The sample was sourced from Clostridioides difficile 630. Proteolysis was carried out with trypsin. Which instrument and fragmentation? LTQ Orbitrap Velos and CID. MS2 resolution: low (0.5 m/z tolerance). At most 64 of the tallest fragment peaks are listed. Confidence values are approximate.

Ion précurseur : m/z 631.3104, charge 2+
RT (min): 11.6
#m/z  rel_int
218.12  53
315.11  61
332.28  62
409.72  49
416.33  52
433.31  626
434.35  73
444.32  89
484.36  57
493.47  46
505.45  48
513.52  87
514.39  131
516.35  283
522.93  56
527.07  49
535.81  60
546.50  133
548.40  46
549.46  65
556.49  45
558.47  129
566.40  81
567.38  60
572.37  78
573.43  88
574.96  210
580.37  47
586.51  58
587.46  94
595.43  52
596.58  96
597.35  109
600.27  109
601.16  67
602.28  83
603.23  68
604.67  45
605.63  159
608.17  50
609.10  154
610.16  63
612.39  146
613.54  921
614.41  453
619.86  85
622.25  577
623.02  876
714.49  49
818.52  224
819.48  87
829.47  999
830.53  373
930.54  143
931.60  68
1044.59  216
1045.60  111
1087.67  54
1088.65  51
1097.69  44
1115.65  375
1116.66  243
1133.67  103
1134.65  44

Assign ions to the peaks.
218.12 y2
332.28 y3
433.31 y4
548.40 y5
818.52 y7
409.72 y7++
546.50 y10++
574.96 y11++
444.32 b5
600.27 b6
714.49 b7
829.47 b8
930.54 b9
1044.59 b10
1115.65 b11
558.47 b11++
1097.69 b11-H2O
572.37 a6
1087.67 a11
622.25 p-H2O++
434.35 y4 isotope
819.48 y7 isotope
830.53 b8 isotope
931.60 b9 isotope
1045.60 b10 isotope
1116.66 b11 isotope

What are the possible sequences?
LGGTDRNDTNAK [firm]

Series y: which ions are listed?
y2, y3, y4, y5, y7, y10 and y11.